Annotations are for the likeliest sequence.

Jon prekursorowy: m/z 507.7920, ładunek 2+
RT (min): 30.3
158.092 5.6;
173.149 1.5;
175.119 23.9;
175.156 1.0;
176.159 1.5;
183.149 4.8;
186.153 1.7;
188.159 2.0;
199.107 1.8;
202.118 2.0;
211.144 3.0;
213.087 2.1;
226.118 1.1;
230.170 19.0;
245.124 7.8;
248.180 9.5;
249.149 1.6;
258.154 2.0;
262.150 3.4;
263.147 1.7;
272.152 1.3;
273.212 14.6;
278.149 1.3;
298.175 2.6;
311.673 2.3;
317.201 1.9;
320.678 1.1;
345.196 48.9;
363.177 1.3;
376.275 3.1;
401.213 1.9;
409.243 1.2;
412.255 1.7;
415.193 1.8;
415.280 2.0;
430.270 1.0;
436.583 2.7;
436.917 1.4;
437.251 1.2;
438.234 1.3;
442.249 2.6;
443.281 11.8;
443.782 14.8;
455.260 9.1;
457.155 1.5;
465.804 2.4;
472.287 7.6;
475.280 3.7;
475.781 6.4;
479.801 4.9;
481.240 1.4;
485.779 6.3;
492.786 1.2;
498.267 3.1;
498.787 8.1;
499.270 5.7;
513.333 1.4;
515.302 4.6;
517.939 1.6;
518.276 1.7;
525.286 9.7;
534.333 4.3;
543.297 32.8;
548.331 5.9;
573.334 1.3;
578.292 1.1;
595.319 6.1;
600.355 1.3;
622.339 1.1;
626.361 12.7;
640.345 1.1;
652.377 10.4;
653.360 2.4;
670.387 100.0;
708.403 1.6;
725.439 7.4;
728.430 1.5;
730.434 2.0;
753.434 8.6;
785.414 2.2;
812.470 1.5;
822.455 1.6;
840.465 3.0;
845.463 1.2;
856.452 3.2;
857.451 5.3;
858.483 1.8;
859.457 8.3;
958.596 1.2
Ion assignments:
175.119	y1
262.150	y2
472.287	y4
573.334	y5
670.387	y6
345.196	b1
442.249	b2
543.297	b3
640.345	b4
753.434	b5
840.465	b6
158.092	y1-NH3
245.124	y2-NH3
455.260	y4-NH3
652.377	y6-H2O
653.360	y6-NH3
525.286	b3-H2O
622.339	b4-H2O
822.455	b6-H2O
317.201	a1
515.302	a3
725.439	a5
812.470	a6
498.787	parent-H2O^2+
183.149	internal-PI-CO
199.107	internal-PT
211.144	internal-PI
298.175	internal-PIS
409.243	internal-PTPI
230.170	tag ion
Call: [+229.1629]-DPTPISR
Estimated confidence: confident
PTMs: a TMT 6/10/11-plex tag on the N-terminus | Molecular formula: C41[13C]4H76N11[15N]O14 | Calculated monoisotopic mass: 1013.5708 Da | Explained intensity: 63% | Bond coverage: 6 of 6 | From protein: Chitin deacetylase-like 5, isoform B (Cda5, Q9VPI3) | Species: Drosophila melanogaster | Residues whose order the peaks leave open: none

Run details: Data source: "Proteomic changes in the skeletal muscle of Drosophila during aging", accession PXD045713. Taxon: Drosophila melanogaster. Sample details: run type: fraction series; strain: w1118; material: thorax (skeletal muscle), male; mixed conditions: age 1 week and 8 weeks; fraction: 4. Cleaved with trypsin. Fragmentation was carried out by HCD, with Orbitrap Fusion as the instrument.